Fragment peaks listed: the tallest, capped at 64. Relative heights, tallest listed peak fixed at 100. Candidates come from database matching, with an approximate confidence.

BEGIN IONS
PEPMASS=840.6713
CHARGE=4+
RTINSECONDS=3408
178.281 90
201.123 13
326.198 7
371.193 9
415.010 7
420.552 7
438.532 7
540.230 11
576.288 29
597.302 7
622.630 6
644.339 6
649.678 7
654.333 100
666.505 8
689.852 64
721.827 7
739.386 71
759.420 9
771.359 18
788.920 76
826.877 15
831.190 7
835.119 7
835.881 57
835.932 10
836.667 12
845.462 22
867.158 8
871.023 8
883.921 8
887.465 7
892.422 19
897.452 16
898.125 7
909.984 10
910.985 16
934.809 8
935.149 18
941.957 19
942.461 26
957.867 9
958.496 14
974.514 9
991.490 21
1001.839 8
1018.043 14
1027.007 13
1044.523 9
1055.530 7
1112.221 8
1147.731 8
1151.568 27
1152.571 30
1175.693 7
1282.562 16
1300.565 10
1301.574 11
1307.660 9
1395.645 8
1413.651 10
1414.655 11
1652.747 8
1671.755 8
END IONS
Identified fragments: 201.12: a2 | 371.19: internal-IQE | 540.23: b5-H2O | 576.29: y10++ | 649.68: y18+++ | 654.33: y12++ | 689.85: y13++ | 739.39: y14++ | 771.36: b13++ | 788.92: y15++ | 826.88: b14-H2O++ | 835.88: b14++ | 845.46: y16++ | 892.42: b15++ | 909.98: y17++ | 934.81: y25+++ | 935.15: y25+++ M+1 | 941.96: b16++ | 942.46: b16++ M+1 | 958.50: y26+++ | 991.49: b17++ | 1027.01: b18++ | 1044.52: y28+++ | 1055.53: b19++ | 1151.57: y10 | 1152.57: y10 M+1 | 1282.56: b11-H2O | 1300.57: b11 | 1301.57: b11 M+1 | 1307.66: y12 | 1395.65: b12-H2O | 1413.65: b12 | 1414.66: b12 M+1 | 1652.75: b14-H2O
Suggested sequence: EVEEALYEHEAIQEIVVAGVPDSYRGETVK
Probability: 90%
Modifications: none
Cleavages seen: 13 of 29
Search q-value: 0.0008

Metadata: Species of origin: Bacillus subtilis subsp. subtilis str. 168. In-cell crosslinking mass spectrometry with the cleavable crosslinker DSSO was used to map protein-protein interactions in Bacillus subtilis. For this dataset the soluble proteome of crosslinked cells was separated by protein size exclusion chromatography into pools, each digested, with crosslinked peptides enriched and fractionated by cation exchange and peptide size exclusion chromatography before LC-MS; results were used to validate AlphaFold-Multimer models. Sample details: strain: 168; material: cells, soluble proteome; treatment: in-cell crosslinking with DSSO; extract: crosslinked peptides enriched by cation exchange and size exclusion chromatography. The proteins underwent trypsin digestion. Instrument: Orbitrap Fusion Lumos.